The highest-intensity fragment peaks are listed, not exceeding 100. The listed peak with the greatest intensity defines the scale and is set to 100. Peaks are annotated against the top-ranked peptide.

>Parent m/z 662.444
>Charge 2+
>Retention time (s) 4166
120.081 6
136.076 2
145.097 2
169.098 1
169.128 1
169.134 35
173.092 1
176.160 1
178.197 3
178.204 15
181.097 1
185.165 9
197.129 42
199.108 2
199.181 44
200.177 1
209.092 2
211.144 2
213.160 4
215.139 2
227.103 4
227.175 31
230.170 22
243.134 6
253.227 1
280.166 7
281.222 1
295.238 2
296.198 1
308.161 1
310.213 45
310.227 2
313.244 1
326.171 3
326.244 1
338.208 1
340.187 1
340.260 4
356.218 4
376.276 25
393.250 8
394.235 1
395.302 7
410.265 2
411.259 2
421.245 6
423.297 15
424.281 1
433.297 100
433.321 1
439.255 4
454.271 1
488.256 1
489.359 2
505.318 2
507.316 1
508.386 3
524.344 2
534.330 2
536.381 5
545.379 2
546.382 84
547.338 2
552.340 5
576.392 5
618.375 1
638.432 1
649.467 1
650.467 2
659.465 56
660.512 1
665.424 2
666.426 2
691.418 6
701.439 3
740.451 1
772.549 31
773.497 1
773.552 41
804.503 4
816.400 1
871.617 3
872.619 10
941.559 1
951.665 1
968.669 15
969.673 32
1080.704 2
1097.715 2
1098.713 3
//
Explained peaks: y1 at 376.276; y2 at 433.297; y3 at 546.382; y4 at 659.465; y5 at 772.549; y6 at 871.617; y7 at 968.669; y8 at 1097.715; b2 at 227.175; b3 at 356.218; b5 at 552.340; b6 at 665.424; b3-H2O at 338.208; b5-H2O at 534.330; a2 at 199.181; a5 at 524.344; internal-PV-CO at 169.134; internal-VL-CO at 185.165; internal-PV at 197.129; internal-EP-CO at 199.108; internal-EP-H2O at 209.092; internal-VL at 213.160; internal-LE-CO at 215.139; internal-EP at 227.103; internal-LE at 243.134; internal-EPV-H2O at 308.161; internal-PVL at 310.213; internal-EPV at 326.171; internal-VLL at 326.244; internal-LEP at 340.187; internal-LLL at 340.260; internal-PVLL at 423.297; internal-LEPV at 439.255; internal-PVLLL at 536.381; cleaved tag at 230.170
ID: LLEPVLLLGK[TMT6plex]
Conf.: firm
Modifications: a TMT 6/10/11-plex tag on K10; Molecular formula: C61[13C]4H115N12[15N]O15; Matched intensity: 74%; Bonds covered: 8 of 9; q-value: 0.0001; Protein match: Small ribosomal subunit protein uS9 (Rps16, P14131); Location: 51-60; Taxon: Mus musculus; Order not fixed by the main ion series: none

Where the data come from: The sample originates from Mus musculus. Conditions of this sample: run type: fraction series; material: liver; genotype: Hlcs floxed; time: 24 h fasted; tmt mix: eGFP-injected control and iCre-injected Hlcs liver knockout; fraction: 4. Enzyme: trypsin. Mass spectrometer Orbitrap Fusion Lumos, fragmentation HCD.